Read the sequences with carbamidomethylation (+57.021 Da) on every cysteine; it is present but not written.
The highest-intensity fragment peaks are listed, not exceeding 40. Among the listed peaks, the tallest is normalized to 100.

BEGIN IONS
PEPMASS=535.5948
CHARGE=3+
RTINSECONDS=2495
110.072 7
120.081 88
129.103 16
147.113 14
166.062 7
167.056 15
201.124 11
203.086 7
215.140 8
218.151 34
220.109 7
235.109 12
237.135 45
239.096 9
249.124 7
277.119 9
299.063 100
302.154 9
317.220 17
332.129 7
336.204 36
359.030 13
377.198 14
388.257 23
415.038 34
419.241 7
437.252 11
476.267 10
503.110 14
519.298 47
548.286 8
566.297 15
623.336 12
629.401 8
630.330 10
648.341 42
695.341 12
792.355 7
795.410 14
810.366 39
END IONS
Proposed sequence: VHVTQ[Deamidated]EDFEMAVAK (confidence 99%)
PTMs: deamidation on Q5
Monoisotopic mass: 1603.7552 Da
Precursor mass error: +4.6 ppm
Order taken from the database: V1-H2
Peaks accounted for: 147.113: y1, 218.151: y2, 317.220: y3, 388.257: y4, 519.298: y5, 648.341: y6, 795.410: y7, 237.135: b2, 336.204: b3, 437.252: b4, 566.297: b5, 695.341: b6, 810.366: b7, 129.103: y1-H2O, 201.124: y2-NH3, 630.330: y6-H2O, 419.241: b4-H2O, 548.286: b5-H2O, 792.355: b7-H2O, 203.086: int. MA, 249.124: int. FE-CO, 277.119: int. FE, 302.154: int. MAV, 332.129: int. EMA, 110.072: Imm-H, 120.081: Imm-F

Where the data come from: Biological source: Homo sapiens. Peptides were generated by digestion with trypsin. Fragmented by HCD.